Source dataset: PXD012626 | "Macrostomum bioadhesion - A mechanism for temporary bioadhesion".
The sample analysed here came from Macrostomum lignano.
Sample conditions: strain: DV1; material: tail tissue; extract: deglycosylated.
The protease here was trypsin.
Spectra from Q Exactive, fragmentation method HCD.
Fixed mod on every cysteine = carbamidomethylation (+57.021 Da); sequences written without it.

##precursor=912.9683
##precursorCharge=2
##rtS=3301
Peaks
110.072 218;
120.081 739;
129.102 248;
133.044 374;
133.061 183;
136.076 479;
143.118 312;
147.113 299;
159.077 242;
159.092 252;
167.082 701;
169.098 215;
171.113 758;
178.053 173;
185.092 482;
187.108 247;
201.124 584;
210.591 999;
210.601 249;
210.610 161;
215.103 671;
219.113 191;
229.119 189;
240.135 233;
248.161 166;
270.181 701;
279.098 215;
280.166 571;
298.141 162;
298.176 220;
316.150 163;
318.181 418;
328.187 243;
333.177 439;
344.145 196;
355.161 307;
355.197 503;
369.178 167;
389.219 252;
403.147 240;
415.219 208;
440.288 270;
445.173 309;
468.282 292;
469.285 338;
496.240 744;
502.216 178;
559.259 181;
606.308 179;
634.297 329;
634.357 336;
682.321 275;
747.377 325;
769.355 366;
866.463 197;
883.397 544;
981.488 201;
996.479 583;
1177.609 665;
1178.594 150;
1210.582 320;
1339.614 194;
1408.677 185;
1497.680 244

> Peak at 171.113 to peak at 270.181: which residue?
The residue matching the gap of 99.068 is valine (V), residue mass 99.068.

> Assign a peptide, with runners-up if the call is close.
VAVFACPVDFLQTETK
Est. probability: 0.99

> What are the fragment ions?
120.081 → imm. F
129.102 → y_1-H2O
133.044 → imm. C(cam)
143.118 → a_2
147.113 → y_1
171.113 → b_2
248.161 → y_2
270.181 → b_3
318.181 → int. AVF
389.219 → int. FLQ
606.308 → y_5
866.463 → y_7
981.488 → y_8
1177.609 → y_10
1408.677 → y_12
Looks chimeric with: VDISAEDVINSWYGEK/2 at m/z 912.94, with b_2 215.103, b_3 328.187, y_3 333.177, b_4 415.219, y_4 496.240, y_5 682.321, y_6 769.355, y_7 883.397, y_8 996.479, y_10 1210.582, y_11 1339.614, y_13 1497.680